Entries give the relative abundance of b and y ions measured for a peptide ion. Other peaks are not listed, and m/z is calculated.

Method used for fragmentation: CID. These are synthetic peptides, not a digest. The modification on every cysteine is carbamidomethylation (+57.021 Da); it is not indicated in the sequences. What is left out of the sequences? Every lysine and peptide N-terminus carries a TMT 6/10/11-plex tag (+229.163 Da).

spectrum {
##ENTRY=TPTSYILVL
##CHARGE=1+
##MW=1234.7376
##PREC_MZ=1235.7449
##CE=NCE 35
│ Peak m/z │ Relative intensity │ Annotation │
│ 529.318 │ 10 │ b(3) │
│ 616.350 │ 50 │ b(4) │
│ 779.414 │ 230 │ b(5) │
│ 892.498 │ 440 │ b(6) │
│ 905.534 │ 50 │ y(8) │
│ 1005.582 │ 719 │ b(7) │
│ 1104.650 │ 999 │ b(8) │
}

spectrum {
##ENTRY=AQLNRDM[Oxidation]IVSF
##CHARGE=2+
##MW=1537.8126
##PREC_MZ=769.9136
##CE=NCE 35
│ Peak m/z │ Relative intensity │ Annotation │
│ 253.118 │ 32 │ y(2) │
│ 301.207 │ 63 │ b(1) │
│ 352.187 │ 16 │ y(3) │
│ 406.751 │ 32 │ b(5)^2+ │
│ 429.266 │ 63 │ b(2) │
│ 464.264 │ 412 │ b(6)^2+ │
│ 465.271 │ 32 │ y(4) │
│ 537.782 │ 127 │ b(7)^2+ │
│ 542.350 │ 48 │ b(3) │
│ 594.324 │ 270 │ b(8)^2+ │
│ 612.306 │ 634 │ y(5) │
│ 643.858 │ 999 │ b(9)^2+ │
│ 656.393 │ 95 │ b(4) │
│ 687.374 │ 666 │ b(10)^2+ │
│ 812.494 │ 32 │ b(5) │
│ 883.434 │ 16 │ y(7) │
│ 927.521 │ 174 │ b(6) │
│ 997.477 │ 32 │ y(8) │
│ 1110.561 │ 32 │ y(9) │
│ 1187.640 │ 32 │ b(8) │
│ 1238.620 │ 48 │ y(10) │
│ 1286.709 │ 16 │ b(9) │
}

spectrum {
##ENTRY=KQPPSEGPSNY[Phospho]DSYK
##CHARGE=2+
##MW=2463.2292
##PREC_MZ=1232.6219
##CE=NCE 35
│ Peak m/z │ Relative intensity │ Annotation │
│ 376.276 │ 90 │ y(1) │
│ 539.339 │ 60 │ y(2) │
│ 587.428 │ 390 │ b(1) │
│ 593.255 │ 20 │ y(7)^2+ │
│ 626.371 │ 490 │ y(3) │
│ 670.292 │ 20 │ y(9)^2+ │
│ 683.890 │ 40 │ b(9)^2+ │
│ 715.487 │ 999 │ b(2) │
│ 741.398 │ 40 │ y(4) │
│ 778.329 │ 10 │ y(11)^2+ │
│ 812.539 │ 30 │ b(3) │
│ 862.426 │ 20 │ b(11)^2+ │
│ 875.382 │ 30 │ y(13)^2+ │
│ 909.592 │ 20 │ b(4) │
│ 919.940 │ 30 │ b(12)^2+ │
│ 939.411 │ 40 │ y(14)^2+ │
│ 963.456 │ 70 │ b(13)^2+ │
│ 984.428 │ 60 │ y(5) │
│ 996.624 │ 120 │ b(5) │
│ 1044.988 │ 60 │ b(14)^2+ │
│ 1098.471 │ 70 │ y(6) │
│ 1125.667 │ 919 │ b(6) │
│ 1182.688 │ 509 │ b(7) │
│ 1185.503 │ 390 │ y(7) │
│ 1282.555 │ 120 │ y(8) │
│ 1339.577 │ 370 │ y(9) │
│ 1366.773 │ 40 │ b(9) │
│ 1480.816 │ 50 │ b(10) │
│ 1555.651 │ 220 │ y(11) │
│ 1652.704 │ 180 │ y(12) │
│ 1723.846 │ 40 │ b(11) │
│ 1749.757 │ 549 │ y(13) │
│ 1838.873 │ 330 │ b(12) │
}

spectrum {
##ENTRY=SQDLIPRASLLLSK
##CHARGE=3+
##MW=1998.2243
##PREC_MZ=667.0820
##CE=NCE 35
│ Peak m/z │ Relative intensity │ Annotation │
│ 317.202 │ 20 │ b(1) │
│ 376.276 │ 40 │ y(1) │
│ 445.261 │ 20 │ b(2) │
│ 463.308 │ 110 │ y(2) │
│ 520.309 │ 60 │ b(7)^2+ │
│ 555.827 │ 10 │ b(8)^2+ │
│ 558.869 │ 30 │ y(8)^2+ │
│ 560.288 │ 480 │ b(3) │
│ 576.392 │ 90 │ y(3) │
│ 599.343 │ 10 │ b(9)^2+ │
│ 607.395 │ 130 │ y(9)^2+ │
│ 655.885 │ 20 │ b(10)^2+ │
│ 673.372 │ 70 │ b(4) │
│ 689.476 │ 70 │ y(4) │
│ 712.427 │ 60 │ b(11)^2+ │
│ 720.479 │ 999 │ y(11)^2+ │
│ 768.969 │ 40 │ b(12)^2+ │
│ 777.993 │ 40 │ y(12)^2+ │
│ 786.456 │ 190 │ b(5) │
│ 802.560 │ 20 │ y(5) │
│ 812.485 │ 30 │ b(13)^2+ │
│ 842.022 │ 50 │ y(13)^2+ │
│ 889.592 │ 40 │ y(6) │
│ 960.629 │ 50 │ y(7) │
│ 1197.679 │ 10 │ b(9) │
}

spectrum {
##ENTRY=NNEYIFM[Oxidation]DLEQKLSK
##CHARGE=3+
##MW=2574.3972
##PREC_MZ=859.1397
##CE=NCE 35
│ Peak m/z │ Relative intensity │ Annotation │
│ 463.308 │ 200 │ y(2) │
│ 531.358 │ 400 │ y(5)^2+ │
│ 652.421 │ 999 │ y(7)^2+ │
│ 1000.514 │ 200 │ b(12)^2+ │
│ 1057.056 │ 200 │ b(13)^2+ │
│ 1272.577 │ 200 │ b(8) │
}

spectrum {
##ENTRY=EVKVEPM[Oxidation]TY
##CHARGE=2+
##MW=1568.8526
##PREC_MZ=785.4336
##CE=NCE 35
│ Peak m/z │ Relative intensity │ Annotation │
│ 283.129 │ 20 │ y(2) │
│ 359.213 │ 80 │ b(1) │
│ 430.164 │ 40 │ y(3) │
│ 458.281 │ 130 │ b(2) │
│ 522.329 │ 999 │ b(5)^2+ │
│ 527.217 │ 260 │ y(4) │
│ 556.797 │ 20 │ y(7)^2+ │
│ 570.855 │ 150 │ b(6)^2+ │
│ 644.373 │ 300 │ b(7)^2+ │
│ 656.260 │ 10 │ y(5) │
│ 694.897 │ 230 │ b(8)^2+ │
│ 815.539 │ 110 │ b(3) │
│ 914.608 │ 170 │ b(4) │
│ 1043.650 │ 899 │ b(5) │
│ 1112.586 │ 40 │ y(7) │
│ 1211.654 │ 40 │ y(8) │
}

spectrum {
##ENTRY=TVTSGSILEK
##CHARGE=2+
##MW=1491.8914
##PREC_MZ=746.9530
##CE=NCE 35
│ Peak m/z │ Relative intensity │ Annotation │
│ 331.218 │ 400 │ b(1) │
│ 376.276 │ 999 │ y(1) │
│ 430.286 │ 460 │ b(2) │
│ 481.790 │ 20 │ y(7)^2+ │
│ 505.318 │ 460 │ y(2) │
│ 531.334 │ 400 │ b(3) │
│ 532.313 │ 90 │ y(8)^2+ │
│ 581.848 │ 40 │ y(9)^2+ │
│ 618.366 │ 879 │ b(4) │
│ 675.387 │ 230 │ b(5) │
│ 731.486 │ 350 │ y(4) │
│ 762.419 │ 360 │ b(6) │
│ 818.518 │ 230 │ y(5) │
│ 875.540 │ 869 │ y(6) │
│ 962.572 │ 609 │ y(7) │
│ 988.588 │ 579 │ b(8) │
│ 1063.620 │ 919 │ y(8) │
│ 1117.630 │ 789 │ b(9) │
│ 1162.688 │ 440 │ y(9) │
}

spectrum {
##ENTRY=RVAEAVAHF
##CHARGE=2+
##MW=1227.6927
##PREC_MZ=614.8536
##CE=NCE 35
│ Peak m/z │ Relative intensity │ Annotation │
│ 303.145 │ 230 │ y(2) │
│ 343.213 │ 20 │ b(4)^2+ │
│ 374.182 │ 110 │ y(3) │
│ 378.732 │ 10 │ b(5)^2+ │
│ 386.271 │ 40 │ b(1) │
│ 428.266 │ 100 │ b(6)^2+ │
│ 463.785 │ 440 │ b(7)^2+ │
│ 473.251 │ 100 │ y(4) │
│ 485.340 │ 10 │ b(2) │
│ 532.314 │ 999 │ b(8)^2+ │
│ 544.288 │ 90 │ y(5) │
│ 556.377 │ 30 │ b(3) │
│ 673.330 │ 10 │ y(6) │
│ 685.419 │ 130 │ b(4) │
│ 744.367 │ 20 │ y(7) │
│ 756.457 │ 80 │ b(5) │
│ 843.436 │ 40 │ y(8) │
│ 855.525 │ 290 │ b(6) │
│ 926.562 │ 899 │ b(7) │
}

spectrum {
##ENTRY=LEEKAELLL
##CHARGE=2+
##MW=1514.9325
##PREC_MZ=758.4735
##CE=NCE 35
│ Peak m/z │ Relative intensity │ Annotation │
│ 343.254 │ 30 │ b(1) │
│ 472.297 │ 60 │ b(2) │
│ 479.802 │ 50 │ b(4)^2+ │
│ 515.321 │ 80 │ b(5)^2+ │
│ 558.350 │ 10 │ y(5) │
│ 579.842 │ 549 │ b(6)^2+ │
│ 587.350 │ 40 │ y(8)^2+ │
│ 601.339 │ 60 │ b(3) │
│ 636.384 │ 999 │ b(7)^2+ │
│ 692.926 │ 879 │ b(8)^2+ │
│ 915.608 │ 50 │ y(6) │
│ 1029.635 │ 10 │ b(5) │
│ 1044.650 │ 50 │ y(7) │
│ 1158.677 │ 20 │ b(6) │
│ 1173.693 │ 50 │ y(8) │
│ 1271.761 │ 10 │ b(7) │
}

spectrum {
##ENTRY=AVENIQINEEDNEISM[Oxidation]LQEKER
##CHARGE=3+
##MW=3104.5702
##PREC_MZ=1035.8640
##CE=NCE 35
│ Peak m/z │ Relative intensity │ Annotation │
│ 529.318 │ 200 │ b(3) │
│ 643.361 │ 400 │ b(4) │
│ 756.445 │ 400 │ b(5) │
│ 811.424 │ 999 │ y(11)^2+ │
│ 884.504 │ 400 │ b(6) │
│ 997.588 │ 400 │ b(7) │
│ 1111.631 │ 200 │ b(8) │
│ 1240.673 │ 200 │ b(9) │
│ 1289.137 │ 200 │ y(19)^2+ │
│ 1353.658 │ 400 │ y(20)^2+ │
│ 1369.716 │ 200 │ b(10) │
│ 1466.237 │ 400 │ b(21)^2+ │
│ 1484.743 │ 799 │ b(11) │
}